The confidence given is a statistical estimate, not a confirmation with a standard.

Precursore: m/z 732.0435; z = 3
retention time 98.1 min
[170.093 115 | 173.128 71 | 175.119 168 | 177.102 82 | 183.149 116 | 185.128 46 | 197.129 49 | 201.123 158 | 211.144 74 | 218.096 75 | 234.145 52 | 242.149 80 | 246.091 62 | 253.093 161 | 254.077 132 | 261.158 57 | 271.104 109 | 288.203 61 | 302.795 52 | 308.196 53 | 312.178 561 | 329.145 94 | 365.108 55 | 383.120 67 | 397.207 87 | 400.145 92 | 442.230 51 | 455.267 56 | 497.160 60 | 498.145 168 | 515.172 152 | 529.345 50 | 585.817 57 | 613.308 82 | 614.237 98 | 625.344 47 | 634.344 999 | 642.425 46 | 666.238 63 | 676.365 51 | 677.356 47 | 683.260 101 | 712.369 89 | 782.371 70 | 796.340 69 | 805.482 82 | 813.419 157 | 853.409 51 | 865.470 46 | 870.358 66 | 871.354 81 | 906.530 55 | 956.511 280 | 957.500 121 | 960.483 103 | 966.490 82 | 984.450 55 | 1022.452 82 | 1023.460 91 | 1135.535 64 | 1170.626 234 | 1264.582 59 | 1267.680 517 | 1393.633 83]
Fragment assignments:
y1 +R	175.12
y2 +H	312.18
y5 +SVD	613.31
y6 +V	712.37
y7 +T	813.42
y8 +F	960.48
y10 +PL	1170.63
y10^2	585.82
y11 +P	1267.68
y11^2	634.34
b2 +[Acetyl]-NN	271.10
b3 +E	400.15
b4 +D	515.17
b5 +V	614.24
y11-H2O^2	625.34
b2-H2O	253.09
b2-NH3	254.08
b3-NH3	383.12
b4-H2O	497.16
b4-NH3	498.15
b6-H2O	683.26
b7-H2O	796.34
int(SI-CO)	173.13
int(IP-CO)	183.15
int(SI)	201.12
int(IP)	211.14
int(LF)	261.16
int(IPP)	308.20
int(PPLF)	455.27
Match: [Acetyl]-NNEDVSIIPPLFTVSVDHR
Estimated confidence: moderate, 65%
Alternatives: anything else, very low, 35%
Neutral mass: 2193.109 Da

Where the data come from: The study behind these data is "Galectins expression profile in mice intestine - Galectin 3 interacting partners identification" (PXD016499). Material from Mus musculus was analysed. The sample: strain: C57BL/6; material: jejunum enterocytes. Protein digestion was performed with trypsin. How were the ions fragmented? By HCD.